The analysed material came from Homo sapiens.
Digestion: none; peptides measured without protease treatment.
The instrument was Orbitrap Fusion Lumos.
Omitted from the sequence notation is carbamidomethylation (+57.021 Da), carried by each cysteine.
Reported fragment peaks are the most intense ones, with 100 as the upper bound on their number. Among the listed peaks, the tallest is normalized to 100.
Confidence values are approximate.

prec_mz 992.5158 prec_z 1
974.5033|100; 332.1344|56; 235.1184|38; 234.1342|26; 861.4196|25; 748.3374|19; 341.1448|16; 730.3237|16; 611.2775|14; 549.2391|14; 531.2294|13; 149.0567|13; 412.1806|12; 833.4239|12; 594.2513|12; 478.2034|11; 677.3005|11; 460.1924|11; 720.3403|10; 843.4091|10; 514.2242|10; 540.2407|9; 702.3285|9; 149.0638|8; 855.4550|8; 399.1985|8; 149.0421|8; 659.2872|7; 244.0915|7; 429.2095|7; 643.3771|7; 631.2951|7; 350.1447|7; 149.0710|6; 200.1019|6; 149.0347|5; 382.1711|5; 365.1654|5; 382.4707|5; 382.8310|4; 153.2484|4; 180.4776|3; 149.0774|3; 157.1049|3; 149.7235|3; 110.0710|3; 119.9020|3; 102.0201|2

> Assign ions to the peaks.
110.0710  immonium H
200.1019  int. QA
235.1184  b2
244.0915  int. DQ
341.1448  int. PDQ
350.1447  b3
399.1985  int. QAQA
412.1806  int. PDQA
460.1924  b4-H2O
478.2034  b4
531.2294  b5-H2O
540.2407  int. PDQAQ
549.2391  b5
611.2775  int. PDQAQA
643.3771  y6
659.2872  b6-H2O
677.3005  b6
720.3403  a7
730.3237  b7-H2O
748.3374  b7
833.4239  a8
843.4091  b8-H2O
855.4550  y8
861.4196  b8
974.5033  precursor-H2O

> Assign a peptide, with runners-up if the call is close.
HPDQAQAIL (very strong)

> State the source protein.
Spectrin beta chain, non-erythrocytic 1 (SPTBN1, Q01082), residues 1026 to 1034.

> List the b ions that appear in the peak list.
b2, b3, b4, b5, b6, b7 and b8.

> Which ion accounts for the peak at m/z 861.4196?
Peak at m/z 861.4196, assigned b8: the first 8 residues (HPDQAQAI), charge 1+.